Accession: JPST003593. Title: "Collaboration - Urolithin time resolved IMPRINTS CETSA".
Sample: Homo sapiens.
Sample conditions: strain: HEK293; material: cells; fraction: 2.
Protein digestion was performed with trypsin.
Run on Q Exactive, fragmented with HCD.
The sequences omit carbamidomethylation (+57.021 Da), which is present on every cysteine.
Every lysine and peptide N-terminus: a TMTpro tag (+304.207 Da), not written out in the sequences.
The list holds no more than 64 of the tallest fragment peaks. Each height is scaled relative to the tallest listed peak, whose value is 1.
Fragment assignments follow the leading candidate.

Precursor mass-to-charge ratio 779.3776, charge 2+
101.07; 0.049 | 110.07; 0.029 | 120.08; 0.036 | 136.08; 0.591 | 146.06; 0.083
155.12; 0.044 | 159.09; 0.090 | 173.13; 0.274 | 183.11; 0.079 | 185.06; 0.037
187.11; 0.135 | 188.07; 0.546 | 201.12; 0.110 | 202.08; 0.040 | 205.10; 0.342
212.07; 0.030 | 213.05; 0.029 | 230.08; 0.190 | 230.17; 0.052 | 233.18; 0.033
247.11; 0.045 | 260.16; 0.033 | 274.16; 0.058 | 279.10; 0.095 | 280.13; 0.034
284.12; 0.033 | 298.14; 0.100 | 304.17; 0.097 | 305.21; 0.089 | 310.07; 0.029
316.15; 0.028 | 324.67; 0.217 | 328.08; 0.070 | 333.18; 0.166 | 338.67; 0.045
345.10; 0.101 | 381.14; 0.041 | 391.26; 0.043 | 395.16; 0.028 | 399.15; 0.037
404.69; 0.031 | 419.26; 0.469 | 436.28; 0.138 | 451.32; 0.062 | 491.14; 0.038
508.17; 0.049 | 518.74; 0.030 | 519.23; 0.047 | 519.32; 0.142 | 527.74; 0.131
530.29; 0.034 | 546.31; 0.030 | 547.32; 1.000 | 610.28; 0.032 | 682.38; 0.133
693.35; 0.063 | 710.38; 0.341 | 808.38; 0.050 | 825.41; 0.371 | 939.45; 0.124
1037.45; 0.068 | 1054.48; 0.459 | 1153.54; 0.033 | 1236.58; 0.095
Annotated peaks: 205.10 = y1, 304.17 = y2, 419.26 = b1, 547.32 = b2, 710.38 = b3, 825.41 = b4, 939.45 = b5, 1054.48 = b6, 1153.54 = b7, 530.29 = b2-NH3, 693.35 = b3-NH3, 808.38 = b4-NH3, 1037.45 = b6-NH3, 1236.58 = b8-H2O, 391.26 = a1, 519.32 = a2, 682.38 = a3, 173.13 = VT-CO internal, 183.11 = VT-H2O internal, 201.12 = VT internal, 202.08 = DN-CO internal, 230.08 = DN internal, 279.10 = YD internal, 298.14 = DVT-H2O internal, 316.15 = DVT internal, 345.10 = DND internal, 508.17 = YDND internal, 101.07 = imm(Q), 136.08 = imm(Y), 159.09 = imm(W), 305.21 = tag ion
Assignment: NQYDNDVTVW (99%)
Modifications: only the fixed ones | Elemental formula: C63[13C]7H101N15[15N]2O23 | Monoisotopic mass: 1556.7432 Da | Precursor error: -1.6 ppm | Share of listed intensity explained: 70% | Bonds covered: 9 of 9 | Source protein: Proteasome subunit alpha type-1 (PSMA1, P25786) | Peptide ends: one end was not made by the enzyme